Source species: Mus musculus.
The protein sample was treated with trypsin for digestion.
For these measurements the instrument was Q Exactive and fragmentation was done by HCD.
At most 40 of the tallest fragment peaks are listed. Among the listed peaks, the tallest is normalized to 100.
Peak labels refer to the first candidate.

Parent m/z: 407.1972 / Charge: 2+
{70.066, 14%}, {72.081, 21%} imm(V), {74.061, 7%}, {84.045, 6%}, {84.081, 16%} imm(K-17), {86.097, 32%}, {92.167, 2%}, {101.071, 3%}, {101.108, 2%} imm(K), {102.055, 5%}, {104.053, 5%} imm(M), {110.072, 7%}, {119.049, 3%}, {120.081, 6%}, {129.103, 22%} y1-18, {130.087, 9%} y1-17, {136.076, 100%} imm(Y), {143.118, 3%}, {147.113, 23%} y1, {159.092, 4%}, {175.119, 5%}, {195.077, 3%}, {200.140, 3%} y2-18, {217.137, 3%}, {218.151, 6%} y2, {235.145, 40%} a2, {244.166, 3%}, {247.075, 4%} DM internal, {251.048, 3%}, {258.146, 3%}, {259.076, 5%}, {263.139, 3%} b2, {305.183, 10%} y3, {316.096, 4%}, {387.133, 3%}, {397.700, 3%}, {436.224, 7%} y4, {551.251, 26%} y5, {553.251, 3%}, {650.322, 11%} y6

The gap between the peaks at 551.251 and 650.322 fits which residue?
The gap comes to 99.071. The residue that fits is valine (V), residue mass 99.068.

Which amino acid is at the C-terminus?
Lysine (K).

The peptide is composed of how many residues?
It contains 7 residues.

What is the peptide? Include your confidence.
YVDMSAK (confidence 0.99)

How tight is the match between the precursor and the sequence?
The calculated m/z comes out at 407.1942, for an error of +7.4 ppm.

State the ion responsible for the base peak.
Identity of m/z 136.076: imm(Y) - the immonium ion of tyrosine.

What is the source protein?
ATP synthase peripheral stalk subunit OSCP, mitochondrial (Atp5po, Q9DB20), residues 193 to 199.

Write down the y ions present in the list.
y1, y2, y3, y4, y5 and y6.